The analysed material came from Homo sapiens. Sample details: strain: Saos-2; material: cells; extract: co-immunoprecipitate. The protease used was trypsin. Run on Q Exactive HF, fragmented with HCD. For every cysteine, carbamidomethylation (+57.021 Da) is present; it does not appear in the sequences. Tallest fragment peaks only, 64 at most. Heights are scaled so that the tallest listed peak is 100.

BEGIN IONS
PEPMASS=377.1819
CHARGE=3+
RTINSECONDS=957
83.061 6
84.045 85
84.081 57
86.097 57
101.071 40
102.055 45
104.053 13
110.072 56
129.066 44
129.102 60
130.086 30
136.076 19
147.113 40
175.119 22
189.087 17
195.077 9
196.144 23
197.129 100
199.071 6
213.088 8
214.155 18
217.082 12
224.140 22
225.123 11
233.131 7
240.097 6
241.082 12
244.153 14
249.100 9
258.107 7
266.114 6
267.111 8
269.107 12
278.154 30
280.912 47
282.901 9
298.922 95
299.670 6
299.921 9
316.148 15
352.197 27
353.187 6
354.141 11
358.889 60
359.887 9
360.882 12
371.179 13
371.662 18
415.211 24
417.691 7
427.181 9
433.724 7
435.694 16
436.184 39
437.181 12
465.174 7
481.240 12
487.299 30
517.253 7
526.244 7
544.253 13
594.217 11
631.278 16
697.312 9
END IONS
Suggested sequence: QIQESEHMK
Est. probability: 99%
Modified residues: none
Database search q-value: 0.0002
Species: Homo sapiens
Neutral mass: 1128.524 Da
Stretches of unproven order: Q1-E4
Assigned peaks: 84.05 [imm. E-H2O], 84.08 [imm. K-NH3], 86.10 [imm. L/I], 101.07 [a1], 102.06 [imm. E], 104.05 [imm. M], 110.07 [imm. H], 129.10 [y1-H2O], 130.09 [y1-NH3], 147.11 [y1], 214.16 [a2], 224.14 [b2-H2O], 225.12 [b2-NH3], 278.15 [y2], 316.15 [y5++], 352.20 [b3-H2O], 353.19 [b3-NH3], 354.14 [internal-SEH], 371.18 [precursor-H2O+++], 371.66 [y6-H2O++], 415.21 [y3], 417.69 [b7-H2O++], 435.69 [y7-H2O++], 436.18 [y7-NH3++], 481.24 [b4-H2O], 526.24 [y4-H2O], 544.25 [y4], 631.28 [y5], 697.31 [b6-H2O]